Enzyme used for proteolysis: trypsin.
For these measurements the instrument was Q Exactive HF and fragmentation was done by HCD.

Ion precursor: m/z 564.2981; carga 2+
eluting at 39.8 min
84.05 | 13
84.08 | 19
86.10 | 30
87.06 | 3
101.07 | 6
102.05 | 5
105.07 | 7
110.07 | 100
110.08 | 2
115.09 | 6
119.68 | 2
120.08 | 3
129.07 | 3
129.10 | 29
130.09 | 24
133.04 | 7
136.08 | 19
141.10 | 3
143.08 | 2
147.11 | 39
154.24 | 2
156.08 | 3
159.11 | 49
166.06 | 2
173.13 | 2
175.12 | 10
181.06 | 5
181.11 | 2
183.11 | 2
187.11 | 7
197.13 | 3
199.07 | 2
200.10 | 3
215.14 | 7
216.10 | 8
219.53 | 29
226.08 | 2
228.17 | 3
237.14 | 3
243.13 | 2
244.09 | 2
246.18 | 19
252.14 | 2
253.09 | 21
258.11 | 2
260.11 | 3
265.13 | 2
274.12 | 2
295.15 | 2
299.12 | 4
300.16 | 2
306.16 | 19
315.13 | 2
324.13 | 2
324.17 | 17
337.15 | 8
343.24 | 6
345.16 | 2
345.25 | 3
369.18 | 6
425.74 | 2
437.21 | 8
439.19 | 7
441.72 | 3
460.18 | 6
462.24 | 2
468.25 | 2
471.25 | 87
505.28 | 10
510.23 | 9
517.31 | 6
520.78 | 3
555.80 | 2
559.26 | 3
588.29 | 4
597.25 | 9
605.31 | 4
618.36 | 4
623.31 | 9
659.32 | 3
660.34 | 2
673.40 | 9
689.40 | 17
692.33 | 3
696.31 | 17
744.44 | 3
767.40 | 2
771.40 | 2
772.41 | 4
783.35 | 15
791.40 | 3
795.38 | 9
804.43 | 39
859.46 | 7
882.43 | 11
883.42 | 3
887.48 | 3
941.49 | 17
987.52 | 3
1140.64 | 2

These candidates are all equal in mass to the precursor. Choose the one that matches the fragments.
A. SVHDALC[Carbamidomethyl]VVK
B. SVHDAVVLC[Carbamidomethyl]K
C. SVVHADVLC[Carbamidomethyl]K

The answer is SVHDALC[Carbamidomethyl]VVK, option A.

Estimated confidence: secure, 99%
Explained peaks:
84.08 → imm(K-NH3)
86.10 → imm(L/I)
110.07 → imm(H)
129.10 → y1-H2O
130.09 → y1-NH3
133.04 → imm(C(cam))
147.11 → y1
159.11 → a2
187.11 → b2
228.17 → y2-H2O
237.14 → int. VH
246.18 → y2
253.09 → int. HD
260.11 → int. C[Carbamidomethyl]V
300.16 → int. DAL
306.16 → b3-H2O
324.13 → int. HDA
324.17 → b3
345.16 → int. ALC[Carbamidomethyl]
345.25 → y3
437.21 → int. HDAL
439.19 → b4
462.24 → y8-H2O²⁺
471.25 → y8²⁺
505.28 → y4
510.23 → b5
520.78 → y9²⁺
605.31 → b6-H2O
618.36 → y5
623.31 → b6
689.40 → y6
783.35 → b7
804.43 → y7
882.43 → b8
941.49 → y8
Probable co-eluting peptide: EPQLAFHER (2+), giving y1 175.12, b4 468.25, y4 588.29, y5 659.32, y6 772.41